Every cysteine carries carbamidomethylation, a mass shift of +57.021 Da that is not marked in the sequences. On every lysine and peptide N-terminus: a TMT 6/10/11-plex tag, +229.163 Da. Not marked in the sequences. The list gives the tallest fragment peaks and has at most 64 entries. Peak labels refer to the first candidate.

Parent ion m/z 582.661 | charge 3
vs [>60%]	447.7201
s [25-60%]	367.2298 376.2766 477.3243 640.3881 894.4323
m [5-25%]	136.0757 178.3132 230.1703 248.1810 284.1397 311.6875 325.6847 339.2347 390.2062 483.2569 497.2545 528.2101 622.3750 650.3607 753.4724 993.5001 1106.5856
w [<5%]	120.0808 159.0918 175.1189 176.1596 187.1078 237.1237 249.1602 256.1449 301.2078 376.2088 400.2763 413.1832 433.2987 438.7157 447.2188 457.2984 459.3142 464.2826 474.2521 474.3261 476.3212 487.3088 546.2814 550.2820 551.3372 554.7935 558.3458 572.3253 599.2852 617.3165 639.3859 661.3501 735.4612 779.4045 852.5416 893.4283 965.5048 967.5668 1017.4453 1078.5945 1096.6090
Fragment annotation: {"y1 +K": 376.2766, "y2 +T": 477.3243, "y3 +Y": 640.3881, "y4 +L": 753.4724, "y5 +V": 852.5416, "y6 +D": 967.5668, "y7 +E": 1096.6090, "b1 +H": 367.2298, "b2 +P": 464.2826, "b3 +W": 650.3607, "b3 2+": 325.6847, "b4 +E": 779.4045, "b4 2+": 390.2062, "b5 +D": 894.4323, "b5 2+": 447.7201, "b6 +V": 993.5001, "b6 2+": 497.2545, "b7 +L": 1106.5856, "y2-H2O": 459.3142, "y3-H2O": 622.3750, "y4-H2O": 735.4612, "y7-H2O": 1078.5945, "b5-H2O 2+": 438.7157, "a1": 339.2347, "a6": 965.5048, "int. PW-CO": 256.1449, "int. PW": 284.1397, "int. PWE": 413.1832, "int. PWED": 528.2101, "immonium Y": 136.0757, "immonium W": 159.0918, "whole tag": 230.1703}
Shortlist:
1. HPWEDVLYTK, firm
Mods: only the fixed ones; Chemical formula: C77[13C]8H126N16[15N]2O21; Intensity explained: 81%; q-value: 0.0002; Residues the ladder does not order: none

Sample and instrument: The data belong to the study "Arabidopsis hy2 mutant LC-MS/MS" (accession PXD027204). Source species: Arabidopsis thaliana. Seedlings lysed in urea/SDS buffer, FASP digestion, TMT6 labelling, offline pre-fractionation on Ultimate 3000, nano-LC-MS/MS on Orbitrap Fusion Lumos with EASY-nLC; Proteome Discoverer 2.1 and Scaffold Q+. Experimental condition: strain: Col-4; material: seedlings; genotype: wild type; medium: half-strength Murashige and Skoog, 1% sucrose, agar; fraction: 5. Enzymatic digestion was performed using trypsin. Instrument: Orbitrap Fusion Lumos; fragmentation: HCD.